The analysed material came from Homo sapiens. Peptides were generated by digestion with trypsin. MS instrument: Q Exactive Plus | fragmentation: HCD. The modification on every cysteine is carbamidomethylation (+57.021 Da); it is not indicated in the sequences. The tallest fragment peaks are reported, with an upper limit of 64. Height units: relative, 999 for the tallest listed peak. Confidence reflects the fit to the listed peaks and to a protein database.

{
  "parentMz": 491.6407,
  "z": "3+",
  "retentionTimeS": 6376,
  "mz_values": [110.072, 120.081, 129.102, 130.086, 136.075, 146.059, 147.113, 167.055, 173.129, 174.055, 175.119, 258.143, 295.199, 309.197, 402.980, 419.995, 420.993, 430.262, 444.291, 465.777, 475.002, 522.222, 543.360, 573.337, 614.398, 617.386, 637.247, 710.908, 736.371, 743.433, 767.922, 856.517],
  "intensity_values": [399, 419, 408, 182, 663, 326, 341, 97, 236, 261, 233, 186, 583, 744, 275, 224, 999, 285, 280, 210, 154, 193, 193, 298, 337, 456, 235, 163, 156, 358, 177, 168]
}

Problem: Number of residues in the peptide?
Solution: Residues: 13.

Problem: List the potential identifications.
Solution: IRLPHLEAVVIGR, probability 99%

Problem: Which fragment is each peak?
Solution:
immonium H	110.072
y1	175.119
b5^2+	309.197
b7^2+	430.262
y4	444.291
b8^2+	465.777
y5	543.360
y6	614.398
b5	617.386
y7	743.433
y8	856.517